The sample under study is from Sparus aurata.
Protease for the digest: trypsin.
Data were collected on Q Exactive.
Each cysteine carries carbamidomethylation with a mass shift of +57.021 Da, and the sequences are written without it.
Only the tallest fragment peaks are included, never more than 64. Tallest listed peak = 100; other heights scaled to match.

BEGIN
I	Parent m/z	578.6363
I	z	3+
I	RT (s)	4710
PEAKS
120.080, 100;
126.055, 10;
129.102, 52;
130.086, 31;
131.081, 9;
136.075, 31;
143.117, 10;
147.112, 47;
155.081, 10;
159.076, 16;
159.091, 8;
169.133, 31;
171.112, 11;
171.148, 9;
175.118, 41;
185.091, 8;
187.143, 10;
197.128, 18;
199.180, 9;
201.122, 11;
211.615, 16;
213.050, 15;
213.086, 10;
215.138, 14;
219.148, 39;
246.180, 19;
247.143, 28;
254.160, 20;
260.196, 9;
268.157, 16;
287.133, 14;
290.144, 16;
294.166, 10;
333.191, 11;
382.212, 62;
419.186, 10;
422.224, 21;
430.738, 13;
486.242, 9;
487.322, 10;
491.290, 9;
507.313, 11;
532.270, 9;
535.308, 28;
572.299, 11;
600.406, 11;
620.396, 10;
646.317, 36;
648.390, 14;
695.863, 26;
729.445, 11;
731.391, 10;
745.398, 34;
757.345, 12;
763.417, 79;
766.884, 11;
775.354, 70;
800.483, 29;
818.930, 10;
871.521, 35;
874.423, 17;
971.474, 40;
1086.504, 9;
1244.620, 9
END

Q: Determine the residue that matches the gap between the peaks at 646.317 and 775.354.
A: They sit 129.037 apart, and that matches glutamate (E) (residue mass 129.043).

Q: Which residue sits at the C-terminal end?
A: R = arginine.

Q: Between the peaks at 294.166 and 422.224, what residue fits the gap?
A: Peak-to-peak difference 128.058; matches glutamine (Q), residue mass 128.059.

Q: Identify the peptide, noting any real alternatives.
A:
1. RHQLIDPVENLEDR, probability 99%

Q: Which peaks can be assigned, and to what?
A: 175.118 y1+ +R, 290.144 y2+ +D, 419.186 y3+ +E, 532.270 y4+ +L, 646.317 y5+ +N, 775.354 y6+ +E, 874.423 y7+ +V, 971.474 y8+ +P, 486.242 y8++, 1086.504 y9+ +D, 294.166 b2+ +RH, 422.224 b3+ +Q, 211.615 b3++, 535.308 b4+ +L, 268.157 b4++, 648.390 b5+ +I, 763.417 b6+ +D, 382.212 b6++, 430.738 b7++ +P, 757.345 y6-H2O+, 507.313 a4+, 620.396 a5+, 169.133 int PV-CO, 185.091 int DP-CO, 197.128 int PV, 213.086 int DP

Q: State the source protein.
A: Zinc finger protein RFP-like (LOC115578327, A0A671VU11), residues 191 to 204; the same sequence is also encoded elsewhere (other genes: 32).

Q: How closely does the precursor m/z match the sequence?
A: m/z calculated: 578.6358. Resulting error: +0.8 ppm.

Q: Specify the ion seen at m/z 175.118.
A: m/z 175.118 is labelled y1+, which refers to the last residue (R), charge 1+.